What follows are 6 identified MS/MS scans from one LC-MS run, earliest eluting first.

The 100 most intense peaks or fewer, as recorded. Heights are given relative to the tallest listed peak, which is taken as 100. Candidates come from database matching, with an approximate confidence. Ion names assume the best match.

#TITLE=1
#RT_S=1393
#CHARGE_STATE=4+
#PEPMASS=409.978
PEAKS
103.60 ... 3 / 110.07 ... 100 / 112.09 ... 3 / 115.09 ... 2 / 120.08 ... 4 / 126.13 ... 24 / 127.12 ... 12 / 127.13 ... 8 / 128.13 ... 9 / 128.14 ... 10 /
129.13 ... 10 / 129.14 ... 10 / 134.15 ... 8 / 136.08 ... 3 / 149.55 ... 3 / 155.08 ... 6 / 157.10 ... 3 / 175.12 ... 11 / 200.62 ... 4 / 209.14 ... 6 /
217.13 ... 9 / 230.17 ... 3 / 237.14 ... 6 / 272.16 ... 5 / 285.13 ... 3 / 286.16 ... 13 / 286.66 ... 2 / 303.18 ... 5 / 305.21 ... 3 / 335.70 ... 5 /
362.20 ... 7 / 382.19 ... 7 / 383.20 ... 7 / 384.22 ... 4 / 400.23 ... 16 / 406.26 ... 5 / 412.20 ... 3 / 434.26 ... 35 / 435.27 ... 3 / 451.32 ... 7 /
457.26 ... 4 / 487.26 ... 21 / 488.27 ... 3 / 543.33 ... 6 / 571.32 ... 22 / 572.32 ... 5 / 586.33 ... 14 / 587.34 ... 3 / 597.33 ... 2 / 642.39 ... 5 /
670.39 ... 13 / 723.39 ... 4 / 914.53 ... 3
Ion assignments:
- 175.12: y_1
- 303.18: y_3
- 400.23: y_4
- 200.62: y_4^2+
- 487.26: y_5
- 586.33: y_6
- 723.39: y_7
- 362.20: y_7^2+
- 434.26: b_1
- 571.32: b_2
- 286.16: b_2^2+
- 670.39: b_3
- 383.20: y_4-NH3
- 406.26: a_1
- 642.39: a_3
- 155.08: internal PG
- 209.14: internal HV-CO
- 237.14: internal HV
- 285.13: internal FH
- 382.19: internal PFH
- 110.07: Imm-H
- 112.09: Imm-R-NH3
- 120.08: Imm-F
- 126.13: reporter
- 127.12: reporter
- 127.13: reporter
- 128.13: reporter
- 128.14: reporter
- 129.13: reporter
- 129.14: reporter
- 134.15: reporter
- 286.66: b_2^2+ iso1
- 435.27: b_1 iso1
- 488.27: y_5 iso1
- 572.32: b_2 iso1
- 587.34: y_6 iso1
Top hit: [TMTpro]-EHVPFHVSPGAR, confident, 99%
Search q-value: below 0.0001
Taxon: Mus musculus

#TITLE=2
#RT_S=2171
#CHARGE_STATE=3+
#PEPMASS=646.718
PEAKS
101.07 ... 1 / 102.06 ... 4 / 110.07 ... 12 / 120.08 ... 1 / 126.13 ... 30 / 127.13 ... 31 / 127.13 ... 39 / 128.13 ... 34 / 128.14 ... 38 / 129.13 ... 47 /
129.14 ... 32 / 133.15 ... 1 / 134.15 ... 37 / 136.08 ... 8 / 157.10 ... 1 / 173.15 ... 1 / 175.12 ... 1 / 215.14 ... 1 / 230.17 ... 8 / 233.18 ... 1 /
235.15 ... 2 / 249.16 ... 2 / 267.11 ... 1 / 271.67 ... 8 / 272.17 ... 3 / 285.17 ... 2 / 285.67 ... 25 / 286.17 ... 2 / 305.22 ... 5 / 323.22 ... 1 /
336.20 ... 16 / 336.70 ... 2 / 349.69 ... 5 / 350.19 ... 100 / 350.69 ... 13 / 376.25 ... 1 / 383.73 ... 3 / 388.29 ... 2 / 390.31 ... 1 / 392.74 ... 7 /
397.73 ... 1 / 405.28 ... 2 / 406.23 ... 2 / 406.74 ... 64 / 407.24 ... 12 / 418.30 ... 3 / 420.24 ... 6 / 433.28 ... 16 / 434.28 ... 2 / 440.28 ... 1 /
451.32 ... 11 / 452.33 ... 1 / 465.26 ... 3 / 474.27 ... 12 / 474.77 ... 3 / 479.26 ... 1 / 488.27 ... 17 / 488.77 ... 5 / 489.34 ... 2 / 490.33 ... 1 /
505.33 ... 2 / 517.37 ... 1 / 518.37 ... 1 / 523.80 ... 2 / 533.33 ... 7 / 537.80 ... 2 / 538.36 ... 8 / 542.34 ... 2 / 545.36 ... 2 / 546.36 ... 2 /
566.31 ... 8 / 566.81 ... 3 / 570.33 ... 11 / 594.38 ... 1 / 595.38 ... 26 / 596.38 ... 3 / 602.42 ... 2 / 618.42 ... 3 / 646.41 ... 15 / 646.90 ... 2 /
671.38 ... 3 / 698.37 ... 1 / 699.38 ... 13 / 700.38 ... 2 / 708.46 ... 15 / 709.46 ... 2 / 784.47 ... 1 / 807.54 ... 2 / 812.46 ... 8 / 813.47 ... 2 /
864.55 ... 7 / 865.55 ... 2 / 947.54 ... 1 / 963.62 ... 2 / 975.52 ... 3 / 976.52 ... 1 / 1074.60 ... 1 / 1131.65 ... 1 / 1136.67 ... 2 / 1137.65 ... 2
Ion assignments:
- 451.32: y_1
- 538.36: y_2
- 595.38: y_3
- 708.46: y_4
- 864.55: y_6
- 963.62: y_7
- 433.28: b_1
- 570.33: b_2
- 285.67: b_2^2+
- 699.38: b_3
- 350.19: b_3^2+
- 812.46: b_4
- 406.74: b_4^2+
- 975.52: b_5
- 488.27: b_5^2+
- 1074.60: b_6
- 537.80: b_6^2+
- 566.31: b_7^2+
- 397.73: b_4-H2O^2+
- 479.26: b_5-H2O^2+
- 405.28: a_1
- 542.34: a_2
- 671.38: a_3
- 784.47: a_4
- 947.54: a_5
- 157.10: internal VG
- 267.11: internal HE
- 101.07: Imm-Q
- 102.06: Imm-E
- 110.07: Imm-H
- 136.08: Imm-Y
- 305.22: intact tag
- 126.13: reporter
- 127.13: reporter
- 127.13: reporter
- 128.13: reporter
- 128.14: reporter
- 129.13: reporter
- 129.14: reporter
- 133.15: reporter
- 134.15: reporter
- 286.17: b_2^2+ iso1
- 350.69: b_3^2+ iso1
- 407.24: b_4^2+ iso1
- 434.28: b_1 iso1
- 452.33: y_1 iso1
- 488.77: b_5^2+ iso1
- 566.81: b_7^2+ iso1
- 596.38: y_3 iso1
- 700.38: b_3 iso1
- 709.46: y_4 iso1
- 813.47: b_4 iso1
- 865.55: y_6 iso1
- 976.52: b_5 iso1
Top hit: [TMTpro]-QHELYVGVLGSK[TMTpro], confident, 99%
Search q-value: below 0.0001
Taxon: Mus musculus

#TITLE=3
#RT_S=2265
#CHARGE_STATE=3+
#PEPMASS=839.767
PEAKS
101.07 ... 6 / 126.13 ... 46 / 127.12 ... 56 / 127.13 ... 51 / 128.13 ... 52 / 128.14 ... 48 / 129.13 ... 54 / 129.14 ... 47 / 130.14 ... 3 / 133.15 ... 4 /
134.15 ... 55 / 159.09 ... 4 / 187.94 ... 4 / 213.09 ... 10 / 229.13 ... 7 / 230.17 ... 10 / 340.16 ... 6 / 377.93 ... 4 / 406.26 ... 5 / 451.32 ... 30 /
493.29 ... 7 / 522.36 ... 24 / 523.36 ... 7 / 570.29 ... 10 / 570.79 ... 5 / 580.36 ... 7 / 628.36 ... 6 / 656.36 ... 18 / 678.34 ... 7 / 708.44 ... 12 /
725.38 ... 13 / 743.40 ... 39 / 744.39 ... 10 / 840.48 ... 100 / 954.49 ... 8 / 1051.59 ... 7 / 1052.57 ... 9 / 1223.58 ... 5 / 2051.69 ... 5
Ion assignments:
- 451.32: y_1
- 522.36: y_2
- 708.44: y_3
- 406.26: b_1
- 493.29: b_2
- 656.36: b_3
- 743.40: b_4
- 954.49: b_7
- 725.38: b_4-H2O
- 628.36: a_3
- 213.09: internal PD
- 340.16: internal PGGQ
- 101.07: Imm-Q
- 159.09: Imm-W
- 126.13: reporter
- 127.12: reporter
- 127.13: reporter
- 128.13: reporter
- 128.14: reporter
- 129.13: reporter
- 129.14: reporter
- 130.14: reporter
- 133.15: reporter
- 134.15: reporter
- 523.36: y_2 iso1
Top hit: [TMTpro]-TSYSPGGQGAGAQPDMWAK[TMTpro], fairly confident, 90%
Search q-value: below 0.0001
Taxon: Mus musculus

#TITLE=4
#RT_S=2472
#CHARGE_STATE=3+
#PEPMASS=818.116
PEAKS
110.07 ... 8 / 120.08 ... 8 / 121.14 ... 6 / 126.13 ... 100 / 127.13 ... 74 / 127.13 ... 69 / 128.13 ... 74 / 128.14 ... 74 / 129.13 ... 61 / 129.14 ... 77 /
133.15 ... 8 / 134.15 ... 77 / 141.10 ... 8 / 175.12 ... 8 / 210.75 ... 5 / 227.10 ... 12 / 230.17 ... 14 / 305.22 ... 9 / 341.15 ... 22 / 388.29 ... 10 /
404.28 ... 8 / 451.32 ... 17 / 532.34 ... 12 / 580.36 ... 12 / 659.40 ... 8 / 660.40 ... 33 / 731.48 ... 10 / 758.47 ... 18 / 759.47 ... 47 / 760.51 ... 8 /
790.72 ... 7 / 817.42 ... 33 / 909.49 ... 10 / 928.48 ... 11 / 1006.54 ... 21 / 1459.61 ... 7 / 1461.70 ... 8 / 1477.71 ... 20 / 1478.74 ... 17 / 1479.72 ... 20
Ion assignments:
- 451.32: y_1
- 580.36: y_2
- 909.49: y_5
- 1006.54: y_6
- 404.28: b_1
- 532.34: b_2
- 660.40: b_3
- 759.47: b_4
- 227.10: internal PE
- 341.15: internal PEN
- 120.08: Imm-F
- 305.22: intact tag
- 126.13: reporter
- 127.13: reporter
- 127.13: reporter
- 128.13: reporter
- 128.14: reporter
- 129.13: reporter
- 129.14: reporter
- 133.15: reporter
- 134.15: reporter
Top hit: [TMTpro]-VQQVPENISFPAEEEK[TMTpro], confident, 99%
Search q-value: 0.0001
Taxon: Mus musculus

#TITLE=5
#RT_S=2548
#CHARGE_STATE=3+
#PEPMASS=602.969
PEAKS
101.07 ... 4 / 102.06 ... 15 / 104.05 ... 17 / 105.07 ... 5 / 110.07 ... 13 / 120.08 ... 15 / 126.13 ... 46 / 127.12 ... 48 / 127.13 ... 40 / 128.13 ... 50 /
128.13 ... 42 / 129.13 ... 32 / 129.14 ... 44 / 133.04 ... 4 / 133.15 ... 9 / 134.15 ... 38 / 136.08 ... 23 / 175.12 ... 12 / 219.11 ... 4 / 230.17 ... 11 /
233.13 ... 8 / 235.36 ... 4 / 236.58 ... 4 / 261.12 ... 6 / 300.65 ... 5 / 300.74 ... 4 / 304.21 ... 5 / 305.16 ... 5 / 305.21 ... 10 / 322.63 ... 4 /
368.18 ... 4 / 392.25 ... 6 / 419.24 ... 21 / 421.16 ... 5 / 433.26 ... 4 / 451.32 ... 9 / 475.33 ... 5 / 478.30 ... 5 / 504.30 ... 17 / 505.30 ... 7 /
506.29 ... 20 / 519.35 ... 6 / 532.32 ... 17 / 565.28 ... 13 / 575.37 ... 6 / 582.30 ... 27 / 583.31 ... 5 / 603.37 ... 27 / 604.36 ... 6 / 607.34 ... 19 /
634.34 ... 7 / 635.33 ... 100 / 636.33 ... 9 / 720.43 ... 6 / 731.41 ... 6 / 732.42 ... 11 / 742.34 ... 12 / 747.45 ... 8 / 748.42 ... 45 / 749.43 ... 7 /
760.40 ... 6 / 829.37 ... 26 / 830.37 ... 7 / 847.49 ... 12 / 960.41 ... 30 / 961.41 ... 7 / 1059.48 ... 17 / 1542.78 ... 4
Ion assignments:
- 175.12: y_1
- 582.30: y_4
- 742.34: y_5
- 829.37: y_6
- 960.41: y_7
- 1059.48: y_8
- 392.25: b_1
- 506.29: b_2
- 635.33: b_3
- 748.42: b_4
- 847.49: b_5
- 305.16: y_2-NH3
- 565.28: y_4-NH3
- 478.30: a_2
- 607.34: a_3
- 720.43: a_4
- 421.16: internal C[Carbamidomethyl]PY
- 102.06: Imm-E
- 104.05: Imm-M
- 120.08: Imm-F
- 133.04: Imm-C(cam)
- 136.08: Imm-Y
- 305.21: intact tag
- 126.13: reporter
- 127.12: reporter
- 127.13: reporter
- 128.13: reporter
- 128.13: reporter
- 129.13: reporter
- 129.14: reporter
- 133.15: reporter
- 134.15: reporter
- 583.31: y_4 iso1
- 636.33: b_3 iso1
- 749.43: b_4 iso1
- 830.37: y_6 iso1
- 961.41: y_7 iso1
Top hit: [TMTpro]-SNELVMSC[Carbamidomethyl]PYFR, confident, 99%
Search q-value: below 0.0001
Taxon: Mus musculus

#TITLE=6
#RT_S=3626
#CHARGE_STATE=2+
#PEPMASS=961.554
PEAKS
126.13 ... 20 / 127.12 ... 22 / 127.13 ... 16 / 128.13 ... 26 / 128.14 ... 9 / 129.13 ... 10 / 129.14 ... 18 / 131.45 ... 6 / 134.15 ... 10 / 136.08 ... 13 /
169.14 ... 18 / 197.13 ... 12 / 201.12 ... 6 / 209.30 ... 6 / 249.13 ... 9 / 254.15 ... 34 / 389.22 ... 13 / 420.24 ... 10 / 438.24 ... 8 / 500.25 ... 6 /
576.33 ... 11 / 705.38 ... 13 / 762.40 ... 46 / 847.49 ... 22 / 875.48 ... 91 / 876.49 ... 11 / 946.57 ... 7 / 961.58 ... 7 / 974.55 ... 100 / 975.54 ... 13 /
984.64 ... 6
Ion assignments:
- 420.24: b_1
- 576.33: b_3
- 705.38: b_4
- 762.40: b_5
- 875.48: b_6
- 974.55: b_7
- 847.49: a_6
- 169.14: internal VP-CO
- 197.13: internal VP
- 201.12: internal SL
- 254.15: internal PVG
- 136.08: Imm-Y
- 126.13: reporter
- 127.12: reporter
- 127.13: reporter
- 128.13: reporter
- 128.14: reporter
- 129.13: reporter
- 129.14: reporter
- 134.15: reporter
- 876.49: b_6 iso1
Top hit: [TMTpro]-DGVEGLVPVGYTSLVL, fairly confident, 90%
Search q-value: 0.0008
Taxon: Mus musculus

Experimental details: Species: Mus musculus. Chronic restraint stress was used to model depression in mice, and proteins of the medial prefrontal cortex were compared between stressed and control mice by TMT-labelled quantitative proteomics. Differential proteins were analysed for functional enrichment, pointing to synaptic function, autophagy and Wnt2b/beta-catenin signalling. Proteins were cut into peptides with trypsin. Data were collected on Orbitrap Fusion Lumos.